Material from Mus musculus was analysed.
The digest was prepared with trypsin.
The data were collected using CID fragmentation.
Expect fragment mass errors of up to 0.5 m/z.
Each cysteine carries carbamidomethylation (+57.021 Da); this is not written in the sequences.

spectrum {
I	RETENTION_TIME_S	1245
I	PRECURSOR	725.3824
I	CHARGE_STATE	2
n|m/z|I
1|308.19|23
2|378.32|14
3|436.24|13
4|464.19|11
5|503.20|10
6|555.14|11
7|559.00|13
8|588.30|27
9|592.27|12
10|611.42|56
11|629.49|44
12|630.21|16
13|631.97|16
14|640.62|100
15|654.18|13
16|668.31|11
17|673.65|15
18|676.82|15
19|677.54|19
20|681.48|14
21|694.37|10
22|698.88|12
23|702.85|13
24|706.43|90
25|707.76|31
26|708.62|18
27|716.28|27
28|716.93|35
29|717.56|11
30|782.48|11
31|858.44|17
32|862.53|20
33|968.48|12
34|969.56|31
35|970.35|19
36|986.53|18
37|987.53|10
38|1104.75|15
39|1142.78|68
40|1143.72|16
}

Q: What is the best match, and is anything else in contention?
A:
1. VAHGVQNGVNQAQK (99%)

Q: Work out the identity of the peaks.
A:
y5 588.30
y8 858.44
y9 986.53
y11 1142.78
y12^2+ 640.62
b3 308.19
b5 464.19
b6 592.27
b7 706.43
b9 862.53
y9-NH3 969.56
a5 436.24
parent-H2O^2+ 716.28
y9 M+1 987.53
y11 M+1 1143.72

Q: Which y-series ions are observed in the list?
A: y5, y8, y9, y11 and y12.